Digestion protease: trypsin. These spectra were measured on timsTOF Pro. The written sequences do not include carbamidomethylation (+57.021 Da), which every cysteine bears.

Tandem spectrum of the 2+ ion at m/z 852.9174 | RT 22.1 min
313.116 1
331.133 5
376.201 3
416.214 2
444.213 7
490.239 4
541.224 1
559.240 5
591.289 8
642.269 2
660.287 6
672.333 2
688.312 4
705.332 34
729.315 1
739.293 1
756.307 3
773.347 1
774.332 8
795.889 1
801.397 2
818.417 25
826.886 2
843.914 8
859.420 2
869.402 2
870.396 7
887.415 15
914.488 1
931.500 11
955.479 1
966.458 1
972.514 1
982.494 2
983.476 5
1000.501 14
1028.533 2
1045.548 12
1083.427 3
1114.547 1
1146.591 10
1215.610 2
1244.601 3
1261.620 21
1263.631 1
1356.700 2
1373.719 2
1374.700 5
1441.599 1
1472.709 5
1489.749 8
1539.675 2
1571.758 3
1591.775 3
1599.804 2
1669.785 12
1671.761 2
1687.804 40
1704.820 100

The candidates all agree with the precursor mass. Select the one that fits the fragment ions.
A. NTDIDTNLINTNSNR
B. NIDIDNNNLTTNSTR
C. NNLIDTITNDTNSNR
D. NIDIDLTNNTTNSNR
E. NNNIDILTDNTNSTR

Option A: NTDIDTNLINTNSNR. The b and y ion matches total 19 for A, 1 for B, 5 for C, 5 for D and 1 for E.

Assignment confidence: 99%
Ions assigned:
376.20,y3
490.24,y4
591.29,y5
705.33,y6
818.42,y7
931.50,y8
1045.55,y9
1146.59,y10
1261.62,y11
1374.70,y12
1489.75,y13
795.89,y14^2
444.21,b4
559.24,b5
660.29,b6
774.33,b7
887.42,b8
1000.50,b9
1114.55,b10
688.31,y6-NH3
801.40,y7-NH3
1244.60,y11-NH3
1356.70,y12-H2O
1472.71,y13-NH3
313.12,b3-H2O
541.22,b5-H2O
869.40,b8-H2O
870.40,b8-NH3
982.49,b9-H2O
983.48,b9-NH3
416.21,a4
859.42,a8
843.91,prec-H2O^2
1704.82,prec